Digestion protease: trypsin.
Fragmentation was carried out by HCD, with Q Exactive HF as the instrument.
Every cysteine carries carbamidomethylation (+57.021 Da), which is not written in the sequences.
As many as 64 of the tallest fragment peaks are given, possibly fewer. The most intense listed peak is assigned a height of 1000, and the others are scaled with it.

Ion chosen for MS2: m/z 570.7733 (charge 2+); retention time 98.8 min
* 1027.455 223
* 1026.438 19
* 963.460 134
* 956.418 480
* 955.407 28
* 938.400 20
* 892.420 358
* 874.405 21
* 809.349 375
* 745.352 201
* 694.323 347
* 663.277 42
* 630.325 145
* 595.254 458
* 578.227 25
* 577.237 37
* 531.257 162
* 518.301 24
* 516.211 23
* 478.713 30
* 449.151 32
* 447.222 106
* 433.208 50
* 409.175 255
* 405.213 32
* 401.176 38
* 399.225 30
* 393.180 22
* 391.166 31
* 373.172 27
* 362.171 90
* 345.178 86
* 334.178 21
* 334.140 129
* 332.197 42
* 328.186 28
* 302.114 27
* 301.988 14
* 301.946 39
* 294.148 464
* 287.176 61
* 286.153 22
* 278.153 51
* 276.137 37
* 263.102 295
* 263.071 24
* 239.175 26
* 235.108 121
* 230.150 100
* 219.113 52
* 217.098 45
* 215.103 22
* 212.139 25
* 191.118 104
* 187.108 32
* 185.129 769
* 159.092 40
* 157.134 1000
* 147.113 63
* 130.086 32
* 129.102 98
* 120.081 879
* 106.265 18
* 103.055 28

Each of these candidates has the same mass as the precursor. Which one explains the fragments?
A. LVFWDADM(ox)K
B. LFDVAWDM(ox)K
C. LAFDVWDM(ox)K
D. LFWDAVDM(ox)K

Candidate C.

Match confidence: confident
Fragment matches: Imm-F = 120.081, y1-H2O = 129.102, y1-NH3 = 130.086, y1 = 147.113, a2 = 157.134, Imm-W = 159.092, b2 = 185.129, internal-DV-CO = 187.108, internal-AF-CO = 191.118, internal-DV = 215.103, internal-AF = 219.113, y2-CH4SO = 230.150, internal-FD-CO = 235.108, internal-DM(ox) = 263.071, internal-FD = 263.102, y2-H2O = 276.137, internal-VW = 286.153, y2 = 294.148, internal-WD = 302.114, b3 = 332.197, internal-AFD = 334.140, y3-CH4SO = 345.178, internal-FDV = 362.171, y3-H2O = 391.166, y3 = 409.175, internal-AFDV = 433.208, b4 = 447.222, internal-WDM(ox) = 449.151, y7 2+ = 478.713, internal-DVWD = 516.211, y4-CH4SO = 531.257, y4-NH3 = 578.227, y4 = 595.254, y5-CH4SO = 630.325, y5 = 694.323, y6-CH4SO = 745.352, y6 = 809.349, y7-CH4SO = 892.420, y7-H2O = 938.400, y7 = 956.418, y8-CH4SO = 963.460, y8 = 1027.455